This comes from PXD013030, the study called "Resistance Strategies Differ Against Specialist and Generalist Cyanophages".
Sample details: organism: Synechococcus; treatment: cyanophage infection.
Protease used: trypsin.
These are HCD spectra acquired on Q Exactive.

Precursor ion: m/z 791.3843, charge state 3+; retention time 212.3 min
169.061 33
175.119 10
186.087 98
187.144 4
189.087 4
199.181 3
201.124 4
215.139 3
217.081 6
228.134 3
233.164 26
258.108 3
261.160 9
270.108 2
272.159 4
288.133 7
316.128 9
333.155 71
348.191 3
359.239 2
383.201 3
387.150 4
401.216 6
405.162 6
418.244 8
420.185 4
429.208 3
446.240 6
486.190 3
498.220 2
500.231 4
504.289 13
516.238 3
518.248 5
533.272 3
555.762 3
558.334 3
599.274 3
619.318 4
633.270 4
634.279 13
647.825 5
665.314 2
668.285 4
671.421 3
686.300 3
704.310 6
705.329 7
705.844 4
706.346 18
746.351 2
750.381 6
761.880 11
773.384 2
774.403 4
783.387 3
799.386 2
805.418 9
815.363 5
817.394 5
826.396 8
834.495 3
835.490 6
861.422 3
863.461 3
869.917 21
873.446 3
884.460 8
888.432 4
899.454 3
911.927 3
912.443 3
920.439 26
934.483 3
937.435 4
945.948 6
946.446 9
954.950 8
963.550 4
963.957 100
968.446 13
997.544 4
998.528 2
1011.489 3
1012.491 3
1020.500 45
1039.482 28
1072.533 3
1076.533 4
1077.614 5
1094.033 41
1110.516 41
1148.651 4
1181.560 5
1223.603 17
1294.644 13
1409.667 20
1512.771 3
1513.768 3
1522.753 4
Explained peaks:
963.957: y18++
186.087: b2
333.155: b3
1020.500: y19++
1094.033: y20++
1110.516: y10
169.061: b2-NH3
1039.482: y9
233.164: int. FI-CO
920.439: y17++
869.917: y16++
1409.667: y13
706.346: y6
1223.603: y11
1294.644: y12
504.289: y4
968.446: y8
761.880: y14++
175.119: y1
805.418: y7
946.446: b9-NH3
261.160: int. FI
316.128: b3-NH3
418.244: a4
954.950: y18-H2O++
826.396: y15++
446.240: b4
405.162: int. STSE
217.081: int. SE
817.394: y15-H2O++
647.825: y12++
619.318: y5
201.124: int. IS
1522.753: y14
189.087: int. ST
911.927: y17-NH3++
555.762: y10++
348.191: int. FIS
533.272: b5
1011.489: y19-H2O++
Possible identities: {"GQFISTSEIDALAAM(diox)VSDSNKR": "90%"}
Chemical formula: C98H162N28O38S
Calculated mass: 2371.1326 Da
Precursor mass error: -0.6 ppm
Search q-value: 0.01
Stretches of unproven order: G1-Q2, S19-K21